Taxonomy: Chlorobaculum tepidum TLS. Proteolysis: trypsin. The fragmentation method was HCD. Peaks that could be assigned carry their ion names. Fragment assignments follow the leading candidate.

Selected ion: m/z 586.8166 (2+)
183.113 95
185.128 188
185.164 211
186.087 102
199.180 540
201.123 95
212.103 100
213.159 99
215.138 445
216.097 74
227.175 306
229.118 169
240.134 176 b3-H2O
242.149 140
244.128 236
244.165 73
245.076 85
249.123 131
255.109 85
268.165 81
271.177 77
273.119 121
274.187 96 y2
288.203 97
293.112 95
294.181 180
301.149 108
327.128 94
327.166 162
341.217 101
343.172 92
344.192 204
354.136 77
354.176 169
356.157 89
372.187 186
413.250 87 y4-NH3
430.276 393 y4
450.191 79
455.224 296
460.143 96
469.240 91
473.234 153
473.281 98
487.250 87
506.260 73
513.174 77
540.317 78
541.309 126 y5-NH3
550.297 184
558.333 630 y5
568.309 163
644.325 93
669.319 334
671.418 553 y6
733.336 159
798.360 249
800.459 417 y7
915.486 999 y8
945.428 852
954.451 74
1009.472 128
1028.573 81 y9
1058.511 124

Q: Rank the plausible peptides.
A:
* GSLDELQGVVR (99%)
Further peaks fit a co-eluting peptide: ILFEYETTR (2+), giving 227.175 b2, 669.319 y5, 798.360 y6, 945.428 y7, 1058.511 y8